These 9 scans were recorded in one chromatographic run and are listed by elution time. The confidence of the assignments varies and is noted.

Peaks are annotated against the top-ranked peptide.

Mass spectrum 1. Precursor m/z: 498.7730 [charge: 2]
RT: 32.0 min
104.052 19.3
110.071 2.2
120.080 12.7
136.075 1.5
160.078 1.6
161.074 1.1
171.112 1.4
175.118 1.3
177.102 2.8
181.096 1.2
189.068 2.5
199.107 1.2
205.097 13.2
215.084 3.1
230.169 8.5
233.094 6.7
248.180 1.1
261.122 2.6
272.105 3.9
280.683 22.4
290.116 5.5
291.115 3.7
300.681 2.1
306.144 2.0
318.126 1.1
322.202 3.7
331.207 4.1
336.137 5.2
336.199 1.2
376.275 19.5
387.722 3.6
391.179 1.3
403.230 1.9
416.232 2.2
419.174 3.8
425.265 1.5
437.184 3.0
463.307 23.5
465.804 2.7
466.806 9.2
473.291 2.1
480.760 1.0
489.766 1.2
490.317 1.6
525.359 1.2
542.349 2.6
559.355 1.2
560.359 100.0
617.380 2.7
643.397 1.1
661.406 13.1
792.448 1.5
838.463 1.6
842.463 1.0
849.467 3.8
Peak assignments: y1 at 376.275; y2 at 463.307; y3 at 560.359; y4 at 661.406; y4++ at 331.207; y5 at 792.448; y6 at 849.467; b2 at 205.097; b3 at 336.137; b4 at 437.184; y3-H2O at 542.349; y4-H2O at 643.397; y4-H2O++ at 322.202; y5-H2O++ at 387.722; y6-H2O++ at 416.232; b3-H2O at 318.126; b4-H2O at 419.174; a2 at 177.102; parent-H2O++ at 489.766; int GM-CO at 161.074; int TP-CO at 171.112; int TP-H2O at 181.096; int GM at 189.068; int TP at 199.107; int MT-H2O at 215.084; int MT at 233.094; int GMT-H2O at 272.105; int GMT at 290.116; Imm-M at 104.052; Imm-F at 120.080; cleaved tag at 230.169
Possible peptides:
- FGMTPSK[TMT6plex] [almost certain, 99%]
Molecular formula: C42[13C]4H74N9[15N]O12S
Intensity explained: 80%
Cleavages seen: 6 of 6
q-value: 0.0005
Order not shown by the fragments: none

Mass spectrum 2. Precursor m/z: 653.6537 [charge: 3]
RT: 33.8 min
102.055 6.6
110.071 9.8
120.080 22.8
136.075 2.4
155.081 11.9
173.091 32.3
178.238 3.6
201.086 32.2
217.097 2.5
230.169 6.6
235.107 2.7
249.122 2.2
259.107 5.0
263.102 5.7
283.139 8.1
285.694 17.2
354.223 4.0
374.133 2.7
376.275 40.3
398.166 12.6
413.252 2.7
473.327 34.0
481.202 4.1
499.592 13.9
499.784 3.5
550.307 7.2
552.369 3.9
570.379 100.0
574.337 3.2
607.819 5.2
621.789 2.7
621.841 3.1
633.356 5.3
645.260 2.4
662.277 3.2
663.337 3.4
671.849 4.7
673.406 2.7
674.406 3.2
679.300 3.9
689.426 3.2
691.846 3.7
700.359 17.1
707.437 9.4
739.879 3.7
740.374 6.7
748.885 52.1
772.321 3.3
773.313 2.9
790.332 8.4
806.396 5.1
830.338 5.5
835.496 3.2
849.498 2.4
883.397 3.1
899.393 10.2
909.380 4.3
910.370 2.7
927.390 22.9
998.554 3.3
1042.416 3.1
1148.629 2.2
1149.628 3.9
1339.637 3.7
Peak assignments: y1 at 376.275; y2 at 473.327; y3 at 570.379; y3++ at 285.694; y4 at 707.437; y4++ at 354.223; y5 at 835.496; y6 at 998.554; y6++ at 499.784; y7++ at 550.307; y8++ at 607.819; y9++ at 671.849; y10++ at 700.359; y11++ at 748.885; y12++ at 806.396; b2 at 201.086; y3-H2O at 552.369; y4-H2O at 689.426; y9-NH3++ at 663.337; y10-NH3++ at 691.846; y11-H2O++ at 739.879; y11-NH3++ at 740.374; a2 at 173.091; int PG at 155.081; int FD-CO at 235.107; int FD at 263.102; int PGQ at 283.139; int DPGQ at 398.166; int PGQDTY at 662.277; Imm-E at 102.055; Imm-H at 110.071; Imm-F at 120.080; Imm-Y at 136.075; cleaved tag at 230.169
Possible peptides:
- AEFDPGQDTYQHPPK[TMT6plex] [almost certain, 99%]
Molecular formula: C85[13C]4H128N21[15N]O28
Intensity explained: 78%
Cleavages seen: 13 of 14
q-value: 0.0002
Order not shown by the fragments: A1-E2

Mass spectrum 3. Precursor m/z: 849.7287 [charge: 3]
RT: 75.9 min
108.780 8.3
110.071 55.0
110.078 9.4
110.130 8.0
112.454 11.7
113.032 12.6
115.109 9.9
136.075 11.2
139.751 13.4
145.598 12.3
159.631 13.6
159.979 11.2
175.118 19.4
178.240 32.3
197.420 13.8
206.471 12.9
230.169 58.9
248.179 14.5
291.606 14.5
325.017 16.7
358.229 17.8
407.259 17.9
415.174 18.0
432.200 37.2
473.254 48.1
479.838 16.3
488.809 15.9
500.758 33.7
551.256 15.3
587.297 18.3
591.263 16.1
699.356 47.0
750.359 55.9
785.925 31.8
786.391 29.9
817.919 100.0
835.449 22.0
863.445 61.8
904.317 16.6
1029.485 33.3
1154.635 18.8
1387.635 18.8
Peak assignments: y1 at 175.118; y3 at 432.200; y6 at 699.356; y7 at 786.391; y9 at 1029.485; y12 at 1387.635; b1 at 358.229; b2 at 473.254; b4 at 587.297; b5 at 750.359; b6 at 863.445; b7++ at 500.758; y3-NH3 at 415.174; a6 at 835.449; Imm-H at 110.071; Imm-Y at 136.075; cleaved tag at 230.169
Possible peptides:
- [TMT6plex]-QN[Deamidated]GGYIHC[Carbamidomethyl]TQEGWSPAVPC[Carbamidomethyl]R [almost certain, 99%]
Molecular formula: C106[13C]4H164N31[15N]O34S2
Intensity explained: 56%
Cleavages seen: 12 of 19
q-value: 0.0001
Order not shown by the fragments: T9-E11, G12-W13, P15-V17, P18-C19

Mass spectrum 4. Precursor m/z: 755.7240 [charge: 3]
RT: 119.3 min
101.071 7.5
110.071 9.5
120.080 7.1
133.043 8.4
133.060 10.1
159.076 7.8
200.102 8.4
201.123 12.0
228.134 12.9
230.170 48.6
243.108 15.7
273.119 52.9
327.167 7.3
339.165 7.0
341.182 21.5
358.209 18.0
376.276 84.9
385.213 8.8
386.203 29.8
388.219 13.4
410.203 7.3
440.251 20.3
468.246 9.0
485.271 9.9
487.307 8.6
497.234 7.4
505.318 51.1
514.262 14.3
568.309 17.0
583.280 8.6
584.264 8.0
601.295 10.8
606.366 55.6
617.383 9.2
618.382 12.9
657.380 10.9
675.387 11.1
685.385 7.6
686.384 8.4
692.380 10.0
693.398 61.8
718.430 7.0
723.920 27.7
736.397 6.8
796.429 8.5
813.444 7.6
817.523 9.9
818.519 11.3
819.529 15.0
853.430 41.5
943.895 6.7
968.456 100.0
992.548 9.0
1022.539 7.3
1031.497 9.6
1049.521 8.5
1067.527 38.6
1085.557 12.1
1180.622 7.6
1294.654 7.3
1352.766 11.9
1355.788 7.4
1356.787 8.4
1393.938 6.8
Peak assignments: y1 at 376.276; y2 at 505.318; y3 at 606.366; y4 at 693.398; y5 at 853.430; y6 at 968.456; y7 at 1067.527; y9 at 1294.654; b2 at 159.076; b3 at 273.119; b4 at 386.203; b5 at 485.271; b7 at 685.385; b11 at 1085.557; y2-H2O at 487.307; y4-H2O at 675.387; y7-H2O at 1049.521; b5-NH3 at 468.246; a4 at 358.209; int AQ at 200.102; int SL at 201.123; int NL at 228.134; int QN at 243.108; Imm-Q at 101.071; Imm-C(cam) at 133.043; cleaved tag at 230.170
Possible peptides:
- TGNLVSLSAQNLVDC[Carbamidomethyl]STEK[TMT6plex] [almost certain, 99%]
Molecular formula: C91[13C]4H162N25[15N]O35S
Intensity explained: 65%
Cleavages seen: 14 of 18
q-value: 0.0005
Order not shown by the fragments: T1-G2, S6-L7, S8-Q10

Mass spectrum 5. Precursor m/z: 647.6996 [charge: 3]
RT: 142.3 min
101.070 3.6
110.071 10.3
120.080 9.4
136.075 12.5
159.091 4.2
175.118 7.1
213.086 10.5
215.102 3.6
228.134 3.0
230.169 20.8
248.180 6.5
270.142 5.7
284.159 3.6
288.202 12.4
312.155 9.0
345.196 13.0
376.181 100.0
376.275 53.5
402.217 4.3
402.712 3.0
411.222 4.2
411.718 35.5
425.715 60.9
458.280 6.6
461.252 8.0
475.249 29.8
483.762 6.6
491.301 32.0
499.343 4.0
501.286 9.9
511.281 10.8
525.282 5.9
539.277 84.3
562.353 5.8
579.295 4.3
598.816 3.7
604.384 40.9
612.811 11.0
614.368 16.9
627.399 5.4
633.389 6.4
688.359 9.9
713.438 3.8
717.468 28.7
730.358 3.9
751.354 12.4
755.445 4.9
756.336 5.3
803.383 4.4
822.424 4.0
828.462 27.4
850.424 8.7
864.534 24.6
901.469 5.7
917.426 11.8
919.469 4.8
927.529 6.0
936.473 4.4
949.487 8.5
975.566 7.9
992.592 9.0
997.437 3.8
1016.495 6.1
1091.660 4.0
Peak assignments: y1 at 376.275; y2 at 491.301; y3 at 604.384; y4 at 717.468; y5 at 864.534; y6 at 992.592; y7 at 1091.660; b1 at 345.196; b2 at 402.217; b3 at 539.277; b3++ at 270.142; b5 at 751.354; b5++ at 376.181; b6 at 850.424; b6++ at 425.715; b7 at 949.487; b7++ at 475.249; b9++ at 612.811; y6-NH3 at 975.566; a3 at 511.281; a6 at 822.424; int PD at 213.086; int DV at 215.102; int VQ at 228.134; int PDV at 312.155; int PDVV at 411.222; Imm-Q at 101.070; Imm-H at 110.071; Imm-F at 120.080; cleaved tag at 230.169
Possible peptides:
- [TMT6plex]-N[Deamidated]GHPDVVQFLLDK[TMT6plex] [almost certain, 99%]
Molecular formula: C83[13C]8H143N19[15N]2O25
Intensity explained: 70%
Cleavages seen: 11 of 12
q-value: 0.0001
Order not shown by the fragments: P4-D5

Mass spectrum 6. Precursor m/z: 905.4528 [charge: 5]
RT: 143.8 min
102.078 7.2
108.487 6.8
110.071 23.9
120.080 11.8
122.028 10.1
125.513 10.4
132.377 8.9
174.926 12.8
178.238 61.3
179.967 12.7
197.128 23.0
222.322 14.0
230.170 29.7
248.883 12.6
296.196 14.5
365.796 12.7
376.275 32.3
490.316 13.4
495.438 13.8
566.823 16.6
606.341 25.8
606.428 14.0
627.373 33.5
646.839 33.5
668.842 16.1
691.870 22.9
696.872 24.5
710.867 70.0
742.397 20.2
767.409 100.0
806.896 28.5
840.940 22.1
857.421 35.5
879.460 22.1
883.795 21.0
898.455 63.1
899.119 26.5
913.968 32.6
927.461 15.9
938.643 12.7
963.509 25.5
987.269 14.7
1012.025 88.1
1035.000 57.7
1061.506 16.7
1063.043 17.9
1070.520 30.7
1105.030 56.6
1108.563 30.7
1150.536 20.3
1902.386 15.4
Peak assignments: y1 at 376.275; y2 at 490.316; y3 at 627.373; y4 at 742.397; y5 at 879.460; y7 at 1108.563; y9++ at 668.842; y11++ at 806.896; y12++ at 857.421; y13++ at 913.968; y15++ at 1012.025; b5++ at 566.823; b6++ at 646.839; b7++ at 710.867; b8++ at 767.409; b9++ at 840.940; b10++ at 898.455; b13++ at 1035.000; b14++ at 1070.520; b15++ at 1150.536; b14-H2O++ at 1061.506; int PV at 197.128; Imm-H at 110.071; Imm-F at 120.080; cleaved tag at 230.170
Possible peptides:
- [TMT6plex]-TK[TMT6plex]EEWC[Carbamidomethyl]QIFDGTDAC[Carbamidomethyl]VTPVLTFEEVTQHDHNK[TMT6plex] via the M+1 peak [almost certain, 99%]
Molecular formula: C190[13C]12H308N47[15N]3O63S2
Intensity explained: 64%
Cleavages seen: 20 of 31
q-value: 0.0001
Order not shown by the fragments: T1-W5, G11-D13, V16-T17, P18-V19, F22-E23, E24-V25, T26-Q27

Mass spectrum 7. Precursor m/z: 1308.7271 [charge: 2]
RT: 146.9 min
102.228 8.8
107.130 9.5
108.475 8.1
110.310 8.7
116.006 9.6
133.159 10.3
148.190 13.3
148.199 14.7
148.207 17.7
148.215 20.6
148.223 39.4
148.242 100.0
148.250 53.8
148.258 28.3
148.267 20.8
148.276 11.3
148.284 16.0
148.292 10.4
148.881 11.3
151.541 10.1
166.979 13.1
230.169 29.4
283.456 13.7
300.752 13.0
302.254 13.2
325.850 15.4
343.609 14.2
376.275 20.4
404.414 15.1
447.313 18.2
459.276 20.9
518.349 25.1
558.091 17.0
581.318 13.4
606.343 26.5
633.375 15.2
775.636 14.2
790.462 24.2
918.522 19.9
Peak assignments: y1 at 376.275; y2 at 447.313; y3 at 518.349; y4 at 633.375; b3 at 459.276; b4 at 606.343; b6 at 790.462; b7 at 918.522; cleaved tag at 230.169
Possible peptides:
- [TMT6plex]-ASAFALQEQPVVNAVIDDAAK[TMT6plex] via the M+1 peak [highly likely, 90%]
Molecular formula: C111[13C]8H193N27[15N]2O36
Intensity explained: 26%
Cleavages seen: 8 of 20
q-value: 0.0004
Order not shown by the fragments: A1-A3, A5-L6, E8-D17

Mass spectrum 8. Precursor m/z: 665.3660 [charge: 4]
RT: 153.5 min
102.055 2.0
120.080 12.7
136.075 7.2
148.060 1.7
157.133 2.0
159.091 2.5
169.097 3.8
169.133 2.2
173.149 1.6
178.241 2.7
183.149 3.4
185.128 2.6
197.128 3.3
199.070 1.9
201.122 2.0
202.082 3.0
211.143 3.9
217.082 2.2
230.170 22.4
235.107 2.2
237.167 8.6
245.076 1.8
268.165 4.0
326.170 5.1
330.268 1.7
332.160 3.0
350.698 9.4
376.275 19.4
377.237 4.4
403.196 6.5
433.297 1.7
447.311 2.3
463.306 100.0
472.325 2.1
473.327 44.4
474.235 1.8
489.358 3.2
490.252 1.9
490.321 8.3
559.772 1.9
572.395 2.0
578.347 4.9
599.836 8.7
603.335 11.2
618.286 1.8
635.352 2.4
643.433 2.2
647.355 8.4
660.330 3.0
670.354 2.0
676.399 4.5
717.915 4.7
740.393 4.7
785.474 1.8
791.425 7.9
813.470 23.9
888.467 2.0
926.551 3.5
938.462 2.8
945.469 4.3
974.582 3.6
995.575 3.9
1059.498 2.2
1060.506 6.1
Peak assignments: y1 at 376.275; y2 at 473.327; y2++ at 237.167; y3 at 572.395; y4 at 643.433; y7 at 974.582; b2 at 185.128; b7 at 660.330; b10 at 945.469; a2 at 157.133; int PVA at 268.165; int DPI at 326.170; int PAY at 332.160; int APAY at 403.196; Imm-F at 120.080; Imm-Y at 136.075; cleaved tag at 230.170
Possible peptides:
- IAAFADAAVDPIDFPVAPAYAVPK[TMT6plex] [highly likely, 90%]
Molecular formula: C124[13C]4H193N26[15N]O34
Intensity explained: 35%
Cleavages seen: 8 of 23
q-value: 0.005
Order not shown by the fragments: I1-A2, A3-A7, A8-D10, P11-A17, P18-Y20

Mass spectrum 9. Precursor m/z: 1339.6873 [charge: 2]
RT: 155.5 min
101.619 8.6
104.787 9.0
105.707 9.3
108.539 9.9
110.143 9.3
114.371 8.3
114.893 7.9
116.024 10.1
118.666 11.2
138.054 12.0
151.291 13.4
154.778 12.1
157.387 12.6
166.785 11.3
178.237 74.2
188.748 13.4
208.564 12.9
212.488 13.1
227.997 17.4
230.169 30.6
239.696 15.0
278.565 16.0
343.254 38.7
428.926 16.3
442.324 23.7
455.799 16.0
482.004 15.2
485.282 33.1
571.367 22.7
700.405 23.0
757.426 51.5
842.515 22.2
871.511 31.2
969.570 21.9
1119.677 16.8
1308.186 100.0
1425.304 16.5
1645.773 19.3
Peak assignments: b1 at 343.254; b2 at 442.324; b3 at 571.367; b4 at 700.405; b5 at 757.426; b7 at 969.570; cleaved tag at 230.169
Possible peptides:
- [TMT6plex]-LVEEGIVSPSDLDLVM[Oxidation]SDGLGMR via the M+1 peak [about even, 45%]
- [TMT6plex]-LVEEGIVSPSDLDLVMSDGLGM[Oxidation]R via the M+1 peak [about even, 40%]

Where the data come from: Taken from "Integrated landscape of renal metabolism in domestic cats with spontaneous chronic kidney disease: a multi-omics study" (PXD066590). The sample is from Felis catus. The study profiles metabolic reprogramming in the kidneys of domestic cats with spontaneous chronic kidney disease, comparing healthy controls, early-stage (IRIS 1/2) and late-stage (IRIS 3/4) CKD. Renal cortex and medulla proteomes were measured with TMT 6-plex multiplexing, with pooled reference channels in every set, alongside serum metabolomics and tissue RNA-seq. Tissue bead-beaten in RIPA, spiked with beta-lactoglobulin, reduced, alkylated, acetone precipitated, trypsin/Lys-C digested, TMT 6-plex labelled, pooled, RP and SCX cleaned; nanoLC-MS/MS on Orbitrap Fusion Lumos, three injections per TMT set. Sample conditions: material: kidney cortex. The sample was digested using trypsin. MS/MS acquired on Orbitrap Fusion Lumos.